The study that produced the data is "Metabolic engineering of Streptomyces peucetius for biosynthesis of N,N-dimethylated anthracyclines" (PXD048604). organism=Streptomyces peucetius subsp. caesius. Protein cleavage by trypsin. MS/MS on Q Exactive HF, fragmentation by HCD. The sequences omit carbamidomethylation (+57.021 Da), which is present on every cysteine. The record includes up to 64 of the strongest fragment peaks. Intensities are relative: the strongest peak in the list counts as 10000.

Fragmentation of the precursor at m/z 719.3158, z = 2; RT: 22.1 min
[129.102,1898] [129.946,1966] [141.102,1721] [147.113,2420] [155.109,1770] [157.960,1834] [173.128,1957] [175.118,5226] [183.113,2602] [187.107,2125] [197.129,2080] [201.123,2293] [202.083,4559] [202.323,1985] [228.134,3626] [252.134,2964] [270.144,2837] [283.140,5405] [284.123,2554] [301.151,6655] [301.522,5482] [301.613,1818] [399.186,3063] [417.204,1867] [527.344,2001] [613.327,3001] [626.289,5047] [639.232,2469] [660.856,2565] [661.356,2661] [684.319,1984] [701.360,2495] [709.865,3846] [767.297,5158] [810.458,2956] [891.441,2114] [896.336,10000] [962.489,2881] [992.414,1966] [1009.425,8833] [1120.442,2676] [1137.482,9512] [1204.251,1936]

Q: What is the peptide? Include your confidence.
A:
1) NSVQIEQCSGCR | 99%

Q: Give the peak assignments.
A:
175.118 → y1
187.107 → internal SV
202.083 → b2
228.134 → internal VQ
283.140 → b3-H2O
284.123 → b3-NH3
301.151 → b3
639.232 → y5
767.297 → y6
896.336 → y7
1009.425 → y8
1120.442 → y9-NH3
1137.482 → y9

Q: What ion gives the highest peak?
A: You are looking at y7 at m/z 896.336, which corresponds to the last 7 residues (EQCSGCR), charge 1+.

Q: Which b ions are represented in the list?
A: b2 and b3.

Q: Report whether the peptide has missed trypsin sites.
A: None were missed.

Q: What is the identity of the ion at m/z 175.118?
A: The peak at m/z 175.118 is y1: the last residue (R), charge 1+.